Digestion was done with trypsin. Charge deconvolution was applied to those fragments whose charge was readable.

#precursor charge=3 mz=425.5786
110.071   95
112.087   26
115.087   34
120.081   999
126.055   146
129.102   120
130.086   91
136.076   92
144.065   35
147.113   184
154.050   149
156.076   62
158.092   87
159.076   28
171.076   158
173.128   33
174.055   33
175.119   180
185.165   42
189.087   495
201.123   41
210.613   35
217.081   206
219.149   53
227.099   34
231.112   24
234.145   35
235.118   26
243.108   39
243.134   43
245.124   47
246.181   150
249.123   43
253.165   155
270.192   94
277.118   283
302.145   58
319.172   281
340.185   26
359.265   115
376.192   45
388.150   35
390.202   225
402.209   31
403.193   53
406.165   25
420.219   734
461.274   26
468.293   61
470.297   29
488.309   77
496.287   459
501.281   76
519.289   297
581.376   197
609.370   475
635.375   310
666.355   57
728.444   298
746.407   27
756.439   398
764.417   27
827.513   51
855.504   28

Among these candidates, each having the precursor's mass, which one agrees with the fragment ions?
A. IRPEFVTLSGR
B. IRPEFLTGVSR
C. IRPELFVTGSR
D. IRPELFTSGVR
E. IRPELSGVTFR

The answer is C.

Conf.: high
Matched peaks:
- 120.081: immonium F
- 420.219: y4
- 609.370: b5
- 496.287: b4
- 756.439: b6
- 728.444: a6
- 519.289: y5
- 319.172: y3
- 390.202: internal ELF
- 581.376: a5
- 175.119: y1
- 253.165: b2-NH3
- 270.192: b2
- 158.092: y1-NH3
- 501.281: y5-H2O
- 468.293: a4
- 302.145: y3-NH3
- 666.355: y6
- 403.193: y4-NH3
- 827.513: a7
- 245.124: y2-NH3
- 243.134: internal EL
- 201.123: internal VT
- 210.613: y4++
- 173.128: internal VT-CO
- 402.209: y4-H2O
- 159.076: internal TG
- 855.504: b7
- 461.274: internal LFVT
- 112.087: immonium R-NH3
- 340.185: internal PEL